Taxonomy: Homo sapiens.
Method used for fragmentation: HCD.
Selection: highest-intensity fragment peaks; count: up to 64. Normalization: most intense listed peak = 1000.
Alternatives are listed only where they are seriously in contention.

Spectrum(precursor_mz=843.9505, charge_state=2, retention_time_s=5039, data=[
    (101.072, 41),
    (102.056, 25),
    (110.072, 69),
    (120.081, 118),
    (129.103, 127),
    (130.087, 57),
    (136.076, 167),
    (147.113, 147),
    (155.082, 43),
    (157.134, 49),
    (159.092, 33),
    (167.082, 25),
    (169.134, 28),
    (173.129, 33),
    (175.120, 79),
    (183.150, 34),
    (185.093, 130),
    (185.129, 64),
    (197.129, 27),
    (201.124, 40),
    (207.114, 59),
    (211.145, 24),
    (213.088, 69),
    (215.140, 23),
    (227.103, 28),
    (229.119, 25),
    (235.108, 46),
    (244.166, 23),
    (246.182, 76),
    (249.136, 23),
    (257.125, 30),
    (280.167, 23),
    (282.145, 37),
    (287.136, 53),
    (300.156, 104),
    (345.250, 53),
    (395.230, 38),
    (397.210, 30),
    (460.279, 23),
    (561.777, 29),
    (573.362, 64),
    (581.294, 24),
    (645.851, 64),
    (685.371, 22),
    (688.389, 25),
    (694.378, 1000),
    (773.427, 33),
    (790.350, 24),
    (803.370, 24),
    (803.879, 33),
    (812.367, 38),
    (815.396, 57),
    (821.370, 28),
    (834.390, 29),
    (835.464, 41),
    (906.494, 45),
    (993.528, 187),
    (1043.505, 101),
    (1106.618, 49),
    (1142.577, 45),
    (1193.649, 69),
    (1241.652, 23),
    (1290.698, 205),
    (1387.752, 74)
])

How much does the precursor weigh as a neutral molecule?
Taking the proton mass 1.00728 off the m/z and then multiplying by 2 gives 1685.886 Da.

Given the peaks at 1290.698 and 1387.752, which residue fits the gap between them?
Gap of 97.054 observed, consistent with residue mass 97.053 for proline (P).

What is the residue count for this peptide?
16 residues.

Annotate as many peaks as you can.
imm. F at 120.081 | y1-H2O at 129.103 | y1-NH3 at 130.087 | y1 at 147.113 | a2 at 157.134 | int PS-H2O at 167.082 | int SI-CO at 173.129 | int PS at 185.093 | b2 at 185.129 | int SI at 201.124 | int DP at 213.088 | int DL at 229.119 | y2 at 246.182 | b3-H2O at 282.145 | b3 at 300.156 | y3 at 345.250 | int PPSI at 395.230 | b4 at 397.210 | y4 at 460.279 | y5 at 573.362 | b6 at 581.294 | y12++ at 645.851 | y13-H2O++ at 685.371 | y6 at 688.389 | b7 at 694.378 | y7 at 835.464 | y8 at 906.494 | y9 at 993.528 | y10 at 1106.618 | y11 at 1193.649 | y12 at 1290.698 | y13 at 1387.752

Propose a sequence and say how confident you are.
IADPPSISAFDLDVVK, probability 0.99

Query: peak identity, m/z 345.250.
What appears at m/z 345.250 is y3, namely the last 3 residues (VVK), charge 1+.

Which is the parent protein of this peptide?
Splicing factor 3A subunit 1 (SF3A1, Q15459), residues 153 to 168.

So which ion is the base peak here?
Assignment for m/z 694.378: b7, i.e. the first 7 residues (IADPPSI), charge 1+.

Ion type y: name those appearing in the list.
y1, y2, y3, y4, y5, y6, y7, y8, y9, y10, y11, y12 and y13.